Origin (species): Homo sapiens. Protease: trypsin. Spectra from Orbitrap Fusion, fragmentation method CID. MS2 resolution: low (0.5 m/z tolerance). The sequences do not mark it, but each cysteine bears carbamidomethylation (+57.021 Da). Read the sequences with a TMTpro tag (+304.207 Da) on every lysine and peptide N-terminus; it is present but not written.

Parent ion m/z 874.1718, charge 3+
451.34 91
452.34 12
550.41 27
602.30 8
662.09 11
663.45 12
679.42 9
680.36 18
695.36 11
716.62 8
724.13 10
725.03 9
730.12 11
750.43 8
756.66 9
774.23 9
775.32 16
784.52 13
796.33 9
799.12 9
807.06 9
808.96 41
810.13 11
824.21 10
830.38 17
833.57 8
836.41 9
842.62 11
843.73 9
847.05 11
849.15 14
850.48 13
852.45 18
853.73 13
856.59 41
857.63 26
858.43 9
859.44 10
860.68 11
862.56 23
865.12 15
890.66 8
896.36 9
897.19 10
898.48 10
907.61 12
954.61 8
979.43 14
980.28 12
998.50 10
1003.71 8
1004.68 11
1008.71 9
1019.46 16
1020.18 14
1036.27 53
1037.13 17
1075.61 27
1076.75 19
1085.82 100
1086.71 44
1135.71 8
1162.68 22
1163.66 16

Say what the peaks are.
451.34 (y(1)) | 550.41 (y(2)) | 663.45 (y(3)) | 907.61 (y(5)) | 1135.71 (y(7)) | 730.12 (y(10)++) | 808.96 (y(12)++) | 1075.61 (b(7)) | 1162.68 (b(8)) | 1036.27 (b(16)++) | 1085.82 (b(17)++) | 856.59 (y(13)-H2O++) | 452.34 (y(1) isotope) | 1076.75 (b(7) isotope) | 1163.66 (b(8) isotope)

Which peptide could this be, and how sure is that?
SLEQELASPILDIEDLVK - 99%

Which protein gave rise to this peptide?
Regulator of telomere elongation helicase 1 (RTEL1, Q9NZ71), residues 182 to 199.

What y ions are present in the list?
y1, y2, y3, y5, y7, y10 and y12.

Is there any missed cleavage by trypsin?
None.